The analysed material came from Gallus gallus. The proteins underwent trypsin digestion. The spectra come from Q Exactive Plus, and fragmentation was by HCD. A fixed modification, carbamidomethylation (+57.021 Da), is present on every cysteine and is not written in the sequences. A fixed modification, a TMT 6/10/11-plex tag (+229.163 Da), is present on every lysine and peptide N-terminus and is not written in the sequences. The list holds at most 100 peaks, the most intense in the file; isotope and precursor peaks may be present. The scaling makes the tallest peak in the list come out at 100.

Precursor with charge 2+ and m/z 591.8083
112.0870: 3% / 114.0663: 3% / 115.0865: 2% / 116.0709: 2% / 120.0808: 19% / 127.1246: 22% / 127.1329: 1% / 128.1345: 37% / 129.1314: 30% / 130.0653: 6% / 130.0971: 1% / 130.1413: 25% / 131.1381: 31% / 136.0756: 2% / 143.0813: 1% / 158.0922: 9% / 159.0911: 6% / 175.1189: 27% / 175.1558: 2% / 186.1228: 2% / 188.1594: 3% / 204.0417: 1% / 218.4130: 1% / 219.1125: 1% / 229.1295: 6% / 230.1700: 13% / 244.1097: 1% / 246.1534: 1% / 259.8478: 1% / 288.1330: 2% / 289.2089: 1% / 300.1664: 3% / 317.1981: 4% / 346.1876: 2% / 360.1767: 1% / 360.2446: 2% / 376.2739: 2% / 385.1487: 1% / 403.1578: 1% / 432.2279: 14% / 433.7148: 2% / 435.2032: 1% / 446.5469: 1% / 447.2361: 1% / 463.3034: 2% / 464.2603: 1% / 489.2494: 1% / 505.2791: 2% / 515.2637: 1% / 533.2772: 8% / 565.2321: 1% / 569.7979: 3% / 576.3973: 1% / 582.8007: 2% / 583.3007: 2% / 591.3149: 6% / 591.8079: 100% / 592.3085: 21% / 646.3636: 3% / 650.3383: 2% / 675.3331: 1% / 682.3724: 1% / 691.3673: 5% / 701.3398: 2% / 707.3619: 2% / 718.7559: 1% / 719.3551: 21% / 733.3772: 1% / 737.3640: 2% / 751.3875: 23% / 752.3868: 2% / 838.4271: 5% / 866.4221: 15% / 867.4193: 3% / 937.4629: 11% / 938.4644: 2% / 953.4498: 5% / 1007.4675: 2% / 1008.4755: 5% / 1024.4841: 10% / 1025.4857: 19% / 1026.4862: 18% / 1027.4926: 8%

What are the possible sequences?
SDTWFAAR
Confidence: 99%

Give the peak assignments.
112.09 (imm(R-NH3)) | 115.09 (internal-AA-CO) | 120.08 (imm(F)) | 127.12 (reporter) | 127.13 (reporter) | 128.13 (reporter) | 129.13 (reporter) | 130.14 (reporter) | 131.14 (reporter) | 143.08 (internal-AA) | 158.09 (y1-NH3) | 159.09 (imm(W)) | 175.12 (y1) | 219.11 (internal-FA) | 229.13 (y2-NH3) | 230.17 (tag ion) | 246.15 (y2) | 288.13 (internal-TW) | 289.21 (a1) | 300.17 (y3-NH3) | 317.20 (b1) | 385.15 (internal-DTW-H2O) | 403.16 (internal-DTW) | 432.23 (b2) | 433.71 (y7(2+)) | 435.20 (internal-TWF) | 447.24 (y4-NH3) | 464.26 (y4) | 505.28 (a3) | 515.26 (b3-H2O) | 533.28 (b3) | 582.80 (parent-H2O(2+)) | 583.30 (parent-H2O(2+)+i) | 591.81 (parent(2+)) | 592.31 (parent(2+)+i) | 650.34 (y5) | 701.34 (b4-H2O) | 719.36 (b4) | 733.38 (y6-H2O) | 751.39 (y6) | 752.39 (y6+i) | 838.43 (a5) | 866.42 (b5) | 867.42 (b5+i) | 937.46 (b6) | 938.46 (b6+i)